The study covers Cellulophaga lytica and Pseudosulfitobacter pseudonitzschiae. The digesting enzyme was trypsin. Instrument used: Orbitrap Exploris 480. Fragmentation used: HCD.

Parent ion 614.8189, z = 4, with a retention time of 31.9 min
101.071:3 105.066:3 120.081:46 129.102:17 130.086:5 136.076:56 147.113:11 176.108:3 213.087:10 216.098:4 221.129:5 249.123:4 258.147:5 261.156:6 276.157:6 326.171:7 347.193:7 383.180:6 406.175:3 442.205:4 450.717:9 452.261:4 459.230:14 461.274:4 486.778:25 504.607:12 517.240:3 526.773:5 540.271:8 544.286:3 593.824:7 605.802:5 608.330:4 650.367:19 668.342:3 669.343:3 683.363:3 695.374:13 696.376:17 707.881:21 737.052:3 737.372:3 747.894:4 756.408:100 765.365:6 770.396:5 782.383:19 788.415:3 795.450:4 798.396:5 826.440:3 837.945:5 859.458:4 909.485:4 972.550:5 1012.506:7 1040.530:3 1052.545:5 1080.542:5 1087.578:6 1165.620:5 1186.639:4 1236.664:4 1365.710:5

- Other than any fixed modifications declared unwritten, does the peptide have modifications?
  No, there is none to report.

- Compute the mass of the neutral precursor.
  2455.246 Da, which is the difference m/z − 1.00728 multiplied by 4.

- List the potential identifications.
  FTKYQNYPDIVDLRNEIAEK 99%

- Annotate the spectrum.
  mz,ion
101.071,imm Q
120.081,imm F
129.102,y1-H2O
130.086,y1-NH3
136.076,imm Y
147.113,y1
213.087,int. PD
221.129,a2
249.123,b2
258.147,y2-H2O
276.157,y2
326.171,int. PDI
347.193,y3
383.180,b6-NH3^2+
406.175,int. YQN
486.778,y8^2+
504.607,y13^3+
544.286,y9^2+
593.824,y10^2+
650.367,y11^2+
668.342,b5
707.881,y12^2+
747.894,y13-NH3^2+
756.408,y13^2+
765.365,b6-NH3
770.396,y19^3+
782.383,b6
837.945,y14^2+
859.458,y7
972.550,y8
1040.530,y17^2+
1087.578,y9
1186.639,y10